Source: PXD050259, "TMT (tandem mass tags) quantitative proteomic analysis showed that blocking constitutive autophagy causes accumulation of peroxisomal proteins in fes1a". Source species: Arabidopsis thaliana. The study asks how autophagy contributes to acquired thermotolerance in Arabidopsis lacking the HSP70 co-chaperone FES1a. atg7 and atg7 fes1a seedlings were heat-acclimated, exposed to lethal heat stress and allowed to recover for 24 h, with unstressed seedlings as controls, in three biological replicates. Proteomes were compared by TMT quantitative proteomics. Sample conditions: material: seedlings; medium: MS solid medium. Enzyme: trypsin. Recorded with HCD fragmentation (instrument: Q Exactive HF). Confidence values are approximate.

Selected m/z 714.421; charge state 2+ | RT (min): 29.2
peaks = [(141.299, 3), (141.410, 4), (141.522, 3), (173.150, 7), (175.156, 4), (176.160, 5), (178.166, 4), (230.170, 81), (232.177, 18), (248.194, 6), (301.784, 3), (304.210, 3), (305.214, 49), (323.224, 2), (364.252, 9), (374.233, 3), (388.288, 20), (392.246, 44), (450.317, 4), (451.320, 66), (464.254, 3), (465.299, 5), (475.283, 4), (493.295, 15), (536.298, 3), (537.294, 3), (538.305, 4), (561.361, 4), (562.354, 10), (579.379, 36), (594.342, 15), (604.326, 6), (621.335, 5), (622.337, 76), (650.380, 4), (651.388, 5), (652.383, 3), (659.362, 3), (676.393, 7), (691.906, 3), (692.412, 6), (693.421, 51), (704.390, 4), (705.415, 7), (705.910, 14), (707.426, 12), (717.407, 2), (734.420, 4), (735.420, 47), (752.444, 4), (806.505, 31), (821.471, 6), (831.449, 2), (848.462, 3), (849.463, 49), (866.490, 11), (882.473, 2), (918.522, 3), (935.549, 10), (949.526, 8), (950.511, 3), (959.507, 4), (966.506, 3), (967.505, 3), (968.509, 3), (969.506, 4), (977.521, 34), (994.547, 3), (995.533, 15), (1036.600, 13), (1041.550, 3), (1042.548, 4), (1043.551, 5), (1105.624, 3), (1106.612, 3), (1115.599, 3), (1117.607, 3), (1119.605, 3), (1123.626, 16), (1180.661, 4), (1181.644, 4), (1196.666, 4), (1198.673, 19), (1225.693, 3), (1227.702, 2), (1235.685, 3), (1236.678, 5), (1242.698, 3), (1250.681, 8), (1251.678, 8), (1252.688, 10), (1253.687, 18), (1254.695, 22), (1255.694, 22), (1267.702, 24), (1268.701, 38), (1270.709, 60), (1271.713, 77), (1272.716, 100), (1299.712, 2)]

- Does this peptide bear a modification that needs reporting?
  Yes, the peptide bears a TMTpro tag on the N-terminus and a TMTpro tag on K7.

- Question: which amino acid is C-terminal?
  Lysine, written K.

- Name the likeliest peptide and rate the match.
  (tmtpro)-STELNQK(tmtpro)
ID confidence: firm, 98%

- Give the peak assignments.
  451.320	y_1
579.379	y_2
693.421	y_3
806.505	y_4
935.549	y_5
1036.600	y_6
392.246	b_1
493.295	b_2
622.337	b_3
735.420	b_4
849.463	b_5
977.521	b_6
562.354	y_2-NH3
676.393	y_3-NH3
918.522	y_5-NH3
475.283	b_2-H2O
604.326	b_3-H2O
717.407	b_4-H2O
831.449	b_5-H2O
959.507	b_6-H2O
364.252	a_1
465.299	a_2
594.342	a_3
707.426	a_4
821.471	a_5
949.526	a_6
705.415	parent-H2O++
705.910	parent-NH3++
305.214	intact tag

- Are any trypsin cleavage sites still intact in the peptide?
  There are none.